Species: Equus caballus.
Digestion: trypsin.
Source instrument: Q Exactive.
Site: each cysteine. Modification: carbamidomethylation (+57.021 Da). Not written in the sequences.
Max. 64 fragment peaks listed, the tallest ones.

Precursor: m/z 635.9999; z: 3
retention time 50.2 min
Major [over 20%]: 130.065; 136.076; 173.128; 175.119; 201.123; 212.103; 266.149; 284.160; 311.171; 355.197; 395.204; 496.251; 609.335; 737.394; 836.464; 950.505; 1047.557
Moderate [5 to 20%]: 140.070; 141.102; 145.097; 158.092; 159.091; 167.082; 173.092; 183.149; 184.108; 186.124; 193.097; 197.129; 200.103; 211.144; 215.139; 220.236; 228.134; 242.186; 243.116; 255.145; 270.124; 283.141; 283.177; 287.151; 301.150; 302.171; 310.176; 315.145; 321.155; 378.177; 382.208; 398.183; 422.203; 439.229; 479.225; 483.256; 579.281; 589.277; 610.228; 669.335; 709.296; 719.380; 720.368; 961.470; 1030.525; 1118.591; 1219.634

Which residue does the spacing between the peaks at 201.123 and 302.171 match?
The spacing comes out at 101.048. That corresponds to threonine (T), residue mass 101.048.

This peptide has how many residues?
The peptide is 17 residues long.

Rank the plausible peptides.
SLTAQWTAPNVQLTGYR
Confidence: 0.99
Also possible: -

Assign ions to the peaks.
| m/z | ion |
|---|---|
| 136.076 | Imm-Y |
| 145.097 | int. TA-CO |
| 158.092 | y1-NH3 |
| 159.091 | Imm-W |
| 173.092 | int. TA |
| 173.128 | a2 |
| 175.119 | y1 |
| 184.108 | int. PN-CO |
| 197.129 | int. LT-H2O |
| 200.103 | int. AQ |
| 201.123 | b2 |
| 212.103 | int. PN |
| 215.139 | int. LT |
| 228.134 | int. VQ |
| 283.141 | int. APN |
| 284.160 | b3-H2O |
| 287.151 | int. QW-CO |
| 301.150 | int. TAQ |
| 302.171 | b3 |
| 311.171 | int. PNV |
| 315.145 | int. QW |
| 321.155 | y2-NH3 |
| 355.197 | b4-H2O |
| 378.177 | y3-NH3 |
| 382.208 | int. APNV |
| 395.204 | y3 |
| 439.229 | int. PNVQ |
| 479.225 | y4-NH3 |
| 483.256 | b5-H2O |
| 496.251 | y4 |
| 609.335 | y5 |
| 669.335 | b6-H2O |
| 719.380 | y6-H2O |
| 720.368 | y6-NH3 |
| 737.394 | y6 |
| 836.464 | y7 |
| 950.505 | y8 |
| 1030.525 | y9-NH3 |
| 1047.557 | y9 |
| 1118.591 | y10 |
| 1219.634 | y11 |